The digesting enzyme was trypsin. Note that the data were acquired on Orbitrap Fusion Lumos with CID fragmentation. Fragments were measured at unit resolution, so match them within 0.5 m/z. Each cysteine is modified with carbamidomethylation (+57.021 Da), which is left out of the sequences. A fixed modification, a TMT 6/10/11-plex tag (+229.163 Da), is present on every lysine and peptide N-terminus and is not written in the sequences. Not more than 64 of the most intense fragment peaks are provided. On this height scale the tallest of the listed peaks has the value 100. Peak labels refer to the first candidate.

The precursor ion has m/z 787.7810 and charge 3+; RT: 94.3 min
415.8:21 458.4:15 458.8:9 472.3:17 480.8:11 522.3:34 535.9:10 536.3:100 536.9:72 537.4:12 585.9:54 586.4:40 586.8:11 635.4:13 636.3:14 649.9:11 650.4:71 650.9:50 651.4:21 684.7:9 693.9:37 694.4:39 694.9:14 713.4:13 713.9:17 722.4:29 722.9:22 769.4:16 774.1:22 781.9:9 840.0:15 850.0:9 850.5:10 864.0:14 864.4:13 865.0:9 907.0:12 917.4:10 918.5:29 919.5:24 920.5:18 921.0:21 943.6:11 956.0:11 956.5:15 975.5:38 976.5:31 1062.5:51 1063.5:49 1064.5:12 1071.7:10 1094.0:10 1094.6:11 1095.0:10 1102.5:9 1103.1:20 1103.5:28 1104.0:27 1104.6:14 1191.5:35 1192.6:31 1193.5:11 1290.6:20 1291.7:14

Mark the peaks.
  522.3 y4
  635.4 y5 +L
  918.5 y7 +PW
  975.5 y8 +G
  1062.5 y9 +S
  1191.5 y10 +E
  1290.6 y11 +V
  415.8 b4^2
  943.6 b5 +I
  472.3 b5^2
  1071.7 b6 +Q
  536.3 b6^2
  585.9 b7^2 +V
  650.4 b8^2 +E
  694.4 b9^2 +S
  722.4 b10^2 +G
  864.0 b12^2 +PW
  921.0 b13^2 +L
  956.5 b14^2 +A
  1094.6 b16^2 +FE
  713.4 b10-H2O^2
  781.9 precursor-H2O^3
  1192.6 y10 iso1
  1291.7 y11 iso1

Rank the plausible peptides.
KVGSIQVESGPWLAFER 99%

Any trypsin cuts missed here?
Total missed: 1 (after K1).

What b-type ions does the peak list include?
b4, b5, b6, b7, b8, b9, b10, b12, b13, b14 and b16.

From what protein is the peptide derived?
Beta-crystallin B3 (CRYBB3, P19141, Bos taurus), residues 55 to 71.

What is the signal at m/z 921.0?
The ion observed at m/z 921.0 is b13^2. It represents the first 13 residues (KVGSIQVESGPWL), charge 2+.